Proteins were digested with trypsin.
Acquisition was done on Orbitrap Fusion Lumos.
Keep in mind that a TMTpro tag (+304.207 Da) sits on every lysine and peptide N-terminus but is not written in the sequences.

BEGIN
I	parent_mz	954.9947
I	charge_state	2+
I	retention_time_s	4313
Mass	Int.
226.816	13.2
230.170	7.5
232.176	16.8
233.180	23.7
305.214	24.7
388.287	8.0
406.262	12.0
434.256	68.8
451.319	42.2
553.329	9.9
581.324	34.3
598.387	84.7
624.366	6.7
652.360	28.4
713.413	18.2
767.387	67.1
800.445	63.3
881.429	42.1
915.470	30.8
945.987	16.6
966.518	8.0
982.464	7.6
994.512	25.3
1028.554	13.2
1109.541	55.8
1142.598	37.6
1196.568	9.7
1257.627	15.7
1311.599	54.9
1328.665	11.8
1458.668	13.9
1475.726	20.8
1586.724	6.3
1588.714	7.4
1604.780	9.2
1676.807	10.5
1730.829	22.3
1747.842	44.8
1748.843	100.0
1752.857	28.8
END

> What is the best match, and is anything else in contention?
  EFADNLDSDFK: very high, 99%

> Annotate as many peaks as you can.
tag ion at 305.214; a1 at 406.262; b1 at 434.256; y1 at 451.319; a2 at 553.329; b2 at 581.324; y2 at 598.387; a3 at 624.366; b3 at 652.360; y3 at 713.413; b4 at 767.387; y4 at 800.445; b5 at 881.429; y5 at 915.470; prec-H2O++ at 945.987; a6 at 966.518; b6 at 994.512; y6 at 1028.554; b7 at 1109.541; y7 at 1142.598; b8 at 1196.568; y8 at 1257.627; b9 at 1311.599; y9 at 1328.665; b10 at 1458.668; y10 at 1475.726

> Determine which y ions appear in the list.
y1, y2, y3, y4, y5, y6, y7, y8, y9 and y10.

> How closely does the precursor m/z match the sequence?
Taking 954.9954 as the calculated m/z, the error equals -0.7 ppm.

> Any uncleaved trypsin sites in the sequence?
No, none.